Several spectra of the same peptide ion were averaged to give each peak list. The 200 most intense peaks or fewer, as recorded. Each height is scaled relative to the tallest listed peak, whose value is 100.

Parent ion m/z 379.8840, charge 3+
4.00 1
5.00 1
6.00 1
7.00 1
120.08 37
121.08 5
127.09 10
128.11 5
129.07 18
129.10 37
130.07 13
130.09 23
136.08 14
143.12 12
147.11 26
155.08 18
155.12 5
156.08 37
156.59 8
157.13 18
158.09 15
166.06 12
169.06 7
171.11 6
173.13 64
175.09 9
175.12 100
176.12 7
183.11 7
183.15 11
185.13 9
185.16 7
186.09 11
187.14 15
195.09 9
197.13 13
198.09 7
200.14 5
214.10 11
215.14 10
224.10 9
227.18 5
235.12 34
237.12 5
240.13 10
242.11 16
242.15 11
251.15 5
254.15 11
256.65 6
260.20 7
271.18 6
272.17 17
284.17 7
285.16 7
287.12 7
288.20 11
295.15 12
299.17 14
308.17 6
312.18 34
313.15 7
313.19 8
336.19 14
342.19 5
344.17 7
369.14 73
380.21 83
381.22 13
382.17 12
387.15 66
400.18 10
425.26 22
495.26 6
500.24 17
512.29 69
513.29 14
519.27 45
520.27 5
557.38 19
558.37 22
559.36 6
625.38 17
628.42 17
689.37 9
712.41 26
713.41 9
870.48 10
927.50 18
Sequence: LPGSASLSLHR
P(correct): 0.99
Mods: none | Molecular formula: C49H84N16O15 | Theoretical neutral mass: 1136.6302 Da | Protein: Universal stress protein UP12 (uspG, P39177) | Organism: Escherichia coli | Order not shown by the fragments: S4-A5
Interpreted peaks: 156.59 y2 2+; 158.09 y1-NH3; 175.12 y1; 176.12 y1 isotope; 183.15 a2; 224.10 int. PGS-H2O; 242.11 int. PGS; 256.65 y4 2+; 312.18 y2; 313.15 int. PGSA; 313.19 y2 isotope; 342.19 y10 3+; 400.18 int. PGSAS; 425.26 y3; 495.26 b6-H2O; 512.29 y4; 513.29 y4 isotope; 625.38 y5; 712.41 y6; 713.41 y6 isotope; 870.48 y8; 927.50 y9

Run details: Sample species: Escherichia coli. Peptides were fragmented with HCD.